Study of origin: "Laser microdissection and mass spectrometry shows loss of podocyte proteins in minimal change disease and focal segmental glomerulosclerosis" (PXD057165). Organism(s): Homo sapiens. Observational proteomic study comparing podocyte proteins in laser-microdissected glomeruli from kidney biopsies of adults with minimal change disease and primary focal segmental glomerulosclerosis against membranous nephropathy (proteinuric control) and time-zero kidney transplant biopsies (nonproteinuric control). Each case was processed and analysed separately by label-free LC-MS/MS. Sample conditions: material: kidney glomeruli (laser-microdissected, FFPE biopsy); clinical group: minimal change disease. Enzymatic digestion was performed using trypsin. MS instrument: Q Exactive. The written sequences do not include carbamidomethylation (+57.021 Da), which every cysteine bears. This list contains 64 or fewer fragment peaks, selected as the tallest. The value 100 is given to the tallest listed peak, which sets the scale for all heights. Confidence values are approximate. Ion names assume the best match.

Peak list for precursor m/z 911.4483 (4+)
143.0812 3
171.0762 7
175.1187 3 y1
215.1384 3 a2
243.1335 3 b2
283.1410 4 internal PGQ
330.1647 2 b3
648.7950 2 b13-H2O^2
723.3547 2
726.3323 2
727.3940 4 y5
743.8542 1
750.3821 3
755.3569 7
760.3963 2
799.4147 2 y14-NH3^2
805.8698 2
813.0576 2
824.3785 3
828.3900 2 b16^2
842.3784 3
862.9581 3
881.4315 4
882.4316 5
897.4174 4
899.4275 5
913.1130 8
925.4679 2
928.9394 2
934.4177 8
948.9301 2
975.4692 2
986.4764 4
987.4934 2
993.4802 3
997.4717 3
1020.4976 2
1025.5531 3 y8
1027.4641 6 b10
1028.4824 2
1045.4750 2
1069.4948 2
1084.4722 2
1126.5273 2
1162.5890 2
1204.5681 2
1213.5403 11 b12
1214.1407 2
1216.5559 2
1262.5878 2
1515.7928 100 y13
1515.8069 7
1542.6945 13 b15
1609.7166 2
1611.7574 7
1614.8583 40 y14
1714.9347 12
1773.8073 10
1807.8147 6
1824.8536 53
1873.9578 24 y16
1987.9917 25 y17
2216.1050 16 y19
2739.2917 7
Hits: {"IESSSSHVAEGETLDLNCVVPGQAHAQVTWHKR": 0.90}
Mods: only the fixed ones
Monoisotopic mass: 3641.7645 Da
Matched intensity: 54%
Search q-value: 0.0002
Protein's organism: Homo sapiens
Precursor neutral mass: 3641.764 Da
Residues the ladder does not order: I1-E2, S4-E10, G11-E12, T13-L14, C18-V19, P21-H25, A26-V28, T29-K32